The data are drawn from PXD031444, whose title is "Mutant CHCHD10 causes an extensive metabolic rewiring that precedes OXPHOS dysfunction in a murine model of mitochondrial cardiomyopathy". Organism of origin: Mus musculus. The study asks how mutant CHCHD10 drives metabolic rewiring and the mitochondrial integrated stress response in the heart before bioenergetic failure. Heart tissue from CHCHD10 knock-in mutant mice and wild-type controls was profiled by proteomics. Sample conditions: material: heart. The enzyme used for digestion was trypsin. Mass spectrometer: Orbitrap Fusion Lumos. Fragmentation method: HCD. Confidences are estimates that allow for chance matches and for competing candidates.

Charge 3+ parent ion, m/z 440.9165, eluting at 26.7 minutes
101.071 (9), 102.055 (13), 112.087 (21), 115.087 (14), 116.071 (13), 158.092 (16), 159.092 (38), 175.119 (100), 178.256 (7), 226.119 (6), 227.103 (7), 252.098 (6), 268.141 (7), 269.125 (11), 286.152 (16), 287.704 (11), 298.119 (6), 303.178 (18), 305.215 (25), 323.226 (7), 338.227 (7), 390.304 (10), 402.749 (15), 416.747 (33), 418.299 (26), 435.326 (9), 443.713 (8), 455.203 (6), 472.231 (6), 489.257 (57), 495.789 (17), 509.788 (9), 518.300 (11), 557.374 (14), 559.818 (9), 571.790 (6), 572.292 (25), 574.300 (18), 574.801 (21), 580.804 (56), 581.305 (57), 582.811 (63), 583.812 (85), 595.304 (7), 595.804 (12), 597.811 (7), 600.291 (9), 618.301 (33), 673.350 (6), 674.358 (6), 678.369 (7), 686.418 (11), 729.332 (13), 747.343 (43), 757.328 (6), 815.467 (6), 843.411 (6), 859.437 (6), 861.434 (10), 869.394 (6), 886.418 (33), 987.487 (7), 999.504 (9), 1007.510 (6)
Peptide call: [+304.2071]-LREEWQR
How sure: 0.99
Formula: C52[13C]7H94N16[15N]2O16; Calculated mass: 1319.7271 Da; Mass error: +0.5 ppm; Explained intensity: 50%; Bonds covered: 6 of 6; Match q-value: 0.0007; From protein: LIM domain only 7 (Lmo7, A0AAQ4VMW3); Position in protein: 1264-1270; Protein's organism: Mus musculus; Precursor neutral mass: 1319.728 Da
Fragment ions:
mz,ion
175.119,y1+
303.178,y2+
489.257,y3+
618.301,y4+
747.343,y5+
418.299,b1+
287.704,b2++
416.747,b4++
509.788,b5++
158.092,y1-NH3+
286.152,y2-NH3+
472.231,y3-NH3+
600.291,y4-H2O+
729.332,y5-H2O+
886.418,y6-NH3+
443.713,y6-NH3++
557.374,b2-NH3+
686.418,b3-NH3+
815.467,b4-NH3+
390.304,a1+
101.071,imm Q
102.055,imm E
112.087,imm R-NH3
159.092,imm W
305.215,cleaved tag